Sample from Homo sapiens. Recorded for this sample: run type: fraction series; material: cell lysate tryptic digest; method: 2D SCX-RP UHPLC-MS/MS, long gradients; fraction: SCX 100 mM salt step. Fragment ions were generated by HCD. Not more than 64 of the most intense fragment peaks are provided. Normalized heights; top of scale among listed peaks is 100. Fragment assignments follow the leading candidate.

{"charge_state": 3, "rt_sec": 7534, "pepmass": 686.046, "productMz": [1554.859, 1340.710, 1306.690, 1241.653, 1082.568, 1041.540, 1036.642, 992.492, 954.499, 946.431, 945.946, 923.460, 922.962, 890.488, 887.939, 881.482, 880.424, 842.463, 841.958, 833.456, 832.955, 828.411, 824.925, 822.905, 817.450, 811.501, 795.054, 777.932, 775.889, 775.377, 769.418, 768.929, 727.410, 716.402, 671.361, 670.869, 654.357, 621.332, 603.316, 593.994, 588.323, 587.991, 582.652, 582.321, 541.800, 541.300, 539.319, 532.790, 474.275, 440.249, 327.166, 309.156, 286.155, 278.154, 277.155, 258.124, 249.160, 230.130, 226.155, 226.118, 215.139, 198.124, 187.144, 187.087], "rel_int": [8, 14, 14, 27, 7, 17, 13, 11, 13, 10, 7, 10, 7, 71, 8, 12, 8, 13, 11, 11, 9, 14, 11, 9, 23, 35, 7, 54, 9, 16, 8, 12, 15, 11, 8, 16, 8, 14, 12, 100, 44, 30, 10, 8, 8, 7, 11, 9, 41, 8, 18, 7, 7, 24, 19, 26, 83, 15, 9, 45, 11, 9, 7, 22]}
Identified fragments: {"y2": 278.154, "y4": 474.275, "y7": 817.450, "y9": 1041.540, "y11": 1241.653, "y11^2": 621.332, "y14": 1554.859, "y14^2": 777.932, "y15^2": 841.958, "y16^2": 890.488, "y16^3": 593.994, "b2": 277.155, "b5": 603.316, "b6": 716.402, "b12": 1340.710, "b12^2": 670.869, "b13^2": 727.410, "y14-H2O^2": 768.929, "y14-NH3^2": 769.418, "y15-H2O^2": 832.955, "y15-NH3^2": 833.456, "b16-NH3^2": 881.482, "a2": 249.160, "int TL-CO": 187.144, "int PQ-CO": 198.124, "int TL": 215.139, "int PQ": 226.118, "int PQT-H2O": 309.156, "int PQT": 327.166, "int LPQT": 440.249, "int PQTLV": 539.319, "y15^2 iso1": 842.463}
Interpretation: YLPQTLVSLSHTIEPVMK (0.99)
Chemical formula: C94H154N22O27S; Protein match: Germinal-center associated nuclear protein (MCM3AP, O60318); Organism: Homo sapiens; Observed mass: 2055.116 Da; Residues whose order the peaks leave open: Y1-L2, S8-L9, S10-H11, P15-V16, M17-K18